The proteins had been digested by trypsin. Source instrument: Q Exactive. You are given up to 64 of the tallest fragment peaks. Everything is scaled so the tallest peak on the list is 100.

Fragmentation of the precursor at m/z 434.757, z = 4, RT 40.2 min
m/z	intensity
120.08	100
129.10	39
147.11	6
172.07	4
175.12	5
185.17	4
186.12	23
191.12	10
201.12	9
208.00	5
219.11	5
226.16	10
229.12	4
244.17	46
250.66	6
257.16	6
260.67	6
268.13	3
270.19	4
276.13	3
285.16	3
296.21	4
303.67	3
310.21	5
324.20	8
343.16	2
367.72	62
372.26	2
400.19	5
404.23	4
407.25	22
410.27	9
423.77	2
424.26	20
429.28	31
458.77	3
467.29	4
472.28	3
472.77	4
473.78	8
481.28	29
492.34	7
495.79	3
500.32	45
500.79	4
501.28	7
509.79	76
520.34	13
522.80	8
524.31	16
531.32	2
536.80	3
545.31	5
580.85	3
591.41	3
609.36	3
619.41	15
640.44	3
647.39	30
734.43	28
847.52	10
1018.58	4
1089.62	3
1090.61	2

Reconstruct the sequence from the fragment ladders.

Neutral mass 1734.999 Da (precursor m/z 434.757, 4+).

y ladder (C-terminus first), start = water + proton (19.018):
y1 147.11: +128.09 = K
y2 244.17: +97.06 = P
y3 372.26: +128.09 = K
y4 429.28: +57.02 = G
y5 500.32: +71.04 = A
y6 647.39: +147.07 = F
Subtract the last y ion from the whole peptide (MH+): 1088.62 = an unresolved gap

b ions in order from the N-terminus, measured from a proton (1.007):
b2 270.19: +269.18 = a gap that may be L/I + R (this step gives no order)
b3 407.25: +137.06 = H
b4 520.34: +113.09 = L/I
b5 619.41: +99.07 = V
b6 734.43: +115.02 = D
b7 847.52: +113.09 = L/I
b9 1018.58: +171.06 = a gap that may be G + N (this step gives no order)
b10 1089.62: +71.04 = A

Combined: {269.18}HLVDL{171.06}AFAGKPK. These steps give only the mass of each gap. Read L as L or I.

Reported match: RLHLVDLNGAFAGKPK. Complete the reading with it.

269.18: RL, 269.185 by calculation
171.06: NG, 171.064 by calculation
Whole peptide: calculated 1734.989 Da, measured 1734.999.

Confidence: 99%
Ion assignments:
- 147.11: y1
- 244.17: y2
- 372.26: y3
- 429.28: y4
- 500.32: y5
- 250.66: y5(2+)
- 647.39: y6
- 324.20: y6(2+)
- 270.19: b2
- 407.25: b3
- 520.34: b4
- 260.67: b4(2+)
- 619.41: b5
- 310.21: b5(2+)
- 734.43: b6
- 367.72: b6(2+)
- 847.52: b7
- 424.26: b7(2+)
- 481.28: b8(2+)
- 1018.58: b9
- 509.79: b9(2+)
- 1089.62: b10
- 545.31: b10(2+)
- 129.10: y1-H2O
- 226.16: y2-H2O
- 472.28: b8-H2O(2+)
- 472.77: b8-NH3(2+)
- 500.79: b9-H2O(2+)
- 501.28: b9-NH3(2+)
- 536.80: b10-NH3(2+)
- 492.34: a4
- 591.41: a5
- 172.07: internal NG
- 186.12: internal GK
- 191.12: internal AF-CO
- 201.12: internal DL-CO
- 219.11: internal AF
- 229.12: internal DL
- 257.16: internal AGK
- 276.13: internal GAF
- 285.16: internal LNG
- 343.16: internal DLN
- 400.19: internal DLNG
- 404.23: internal FAGK
- 120.08: imm(F)